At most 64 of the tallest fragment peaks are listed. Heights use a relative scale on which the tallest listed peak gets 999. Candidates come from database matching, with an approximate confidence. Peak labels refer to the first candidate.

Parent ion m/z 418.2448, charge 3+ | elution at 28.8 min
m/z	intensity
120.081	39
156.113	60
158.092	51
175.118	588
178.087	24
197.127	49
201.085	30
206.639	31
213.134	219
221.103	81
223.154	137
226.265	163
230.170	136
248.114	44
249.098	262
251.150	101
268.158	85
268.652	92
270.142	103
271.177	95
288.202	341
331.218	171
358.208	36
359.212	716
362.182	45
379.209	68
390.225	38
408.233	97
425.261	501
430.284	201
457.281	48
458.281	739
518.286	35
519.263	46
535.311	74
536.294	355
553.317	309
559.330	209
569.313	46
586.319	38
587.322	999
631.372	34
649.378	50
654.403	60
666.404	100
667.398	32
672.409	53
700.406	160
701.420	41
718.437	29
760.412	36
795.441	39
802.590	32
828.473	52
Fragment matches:
- 587.322: b3
- 458.281: b2
- 359.212: b1
- 175.118: y1
- 425.261: y3
- 536.294: y4-17
- 288.202: y2
- 553.317: y4
- 213.134: y3^2
- 559.330: a3
- 430.284: a2
- 331.218: a1
- 700.406: b4
- 223.154: int. HI-28
- 230.170: whole tag
- 251.150: int. HI
- 666.404: y5
- 408.233: y3-17
- 271.177: y2-17
- 268.652: y4-17^2
- 535.311: y4-18
- 379.209: int. LQH
- 672.409: a4
- 158.092: y1-17
- 649.378: y5-17
- 569.313: b3-18
- 795.441: y6
Proposed peptides:
* [TMT6plex]-EVELQHIR: 0.98
Backbone bonds with an ion: 7 of 7
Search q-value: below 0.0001
Residues whose order the peaks leave open: none

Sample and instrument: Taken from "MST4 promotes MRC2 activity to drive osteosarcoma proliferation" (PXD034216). The sample comes from Homo sapiens. Protease for the digest: trypsin. Peptides were fragmented with HCD and the spectra were recorded on Orbitrap Fusion.